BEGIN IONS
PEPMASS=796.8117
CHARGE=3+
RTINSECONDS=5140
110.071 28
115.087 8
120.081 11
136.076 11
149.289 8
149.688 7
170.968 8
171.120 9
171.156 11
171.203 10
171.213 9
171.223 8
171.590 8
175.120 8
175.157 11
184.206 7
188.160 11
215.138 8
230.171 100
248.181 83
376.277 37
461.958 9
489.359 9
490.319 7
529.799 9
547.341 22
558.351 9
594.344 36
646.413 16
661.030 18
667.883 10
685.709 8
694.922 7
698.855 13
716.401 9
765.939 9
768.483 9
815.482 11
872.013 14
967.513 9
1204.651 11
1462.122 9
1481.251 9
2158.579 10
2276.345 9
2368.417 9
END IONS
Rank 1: [+229.1629]-VK[+229.1629]DRDDFPVVLVGNK[+229.1629], 99%
Formula: C100[13C]12H185N24[15N]3O29
Intensity explained: 41%
Taxon: Homo sapiens
Peak assignments: 376.277 y1, 490.319 y2, 547.341 y3, 646.413 y4, 594.344 b6²⁺, 667.883 b7²⁺, 716.401 b8²⁺, 765.939 b9²⁺, 815.482 b10²⁺, 872.013 b11²⁺, 120.081 Imm-F, 230.171 cleaved tag

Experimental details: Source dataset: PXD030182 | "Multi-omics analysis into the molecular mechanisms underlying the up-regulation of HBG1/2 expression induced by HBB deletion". Biological source: Homo sapiens. Conditions of this sample: strain: HUDEP2; material: cells; mixed conditions: wild type and HBB knockout. The peptides come from proteins digested with trypsin. The spectra come from LTQ Orbitrap, and fragmentation was by HCD.